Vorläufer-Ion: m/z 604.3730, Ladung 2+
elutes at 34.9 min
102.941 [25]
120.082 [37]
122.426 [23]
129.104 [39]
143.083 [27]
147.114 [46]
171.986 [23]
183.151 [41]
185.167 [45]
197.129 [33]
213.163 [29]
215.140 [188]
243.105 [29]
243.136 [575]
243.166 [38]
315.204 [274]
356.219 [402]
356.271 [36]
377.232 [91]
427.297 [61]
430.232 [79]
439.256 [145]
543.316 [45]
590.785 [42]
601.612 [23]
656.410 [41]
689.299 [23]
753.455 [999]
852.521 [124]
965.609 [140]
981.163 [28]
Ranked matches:
1) LELVPLIDPAK (prob. 99%)
Formula: C57H98N12O16
Calculated mass: 1206.7224 Da
Precursor mass error: +7.5 ppm
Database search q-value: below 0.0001
Protein: DUF4198 domain-containing protein (C3Y92_17885, A0A4P6HQF3)
Protein positions: 160-170
Observed mass: 1206.731 Da
Order not shown by the fragments: L1-E2, P9-A10
Peaks accounted for:
| m/z | ion |
|---|---|
| 129.104 | y(1)-H2O |
| 147.114 | y(1) |
| 185.167 | LV-CO internal |
| 197.129 | VP internal |
| 213.163 | LV internal |
| 215.140 | a(2) |
| 243.136 | b(2) |
| 315.204 | y(3) |
| 356.219 | b(3) |
| 377.232 | y(7) 2+ |
| 430.232 | y(4) |
| 439.256 | ELVP internal |
| 543.316 | y(5) |
| 656.410 | y(6) |
| 753.455 | y(7) |
| 852.521 | y(8) |
| 965.609 | y(9) |

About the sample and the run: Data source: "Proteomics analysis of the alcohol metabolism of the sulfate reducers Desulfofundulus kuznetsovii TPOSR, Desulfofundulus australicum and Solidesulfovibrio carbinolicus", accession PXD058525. The sample: material: cells; genotype: wild type; treatment: electron donor: ethanol; dose: 20 mM; medium: sulfate basal medium with cobalt and vitamin B12; time: mid-exponential phase. Protease used: trypsin. These are HCD spectra acquired on Orbitrap Exploris 480.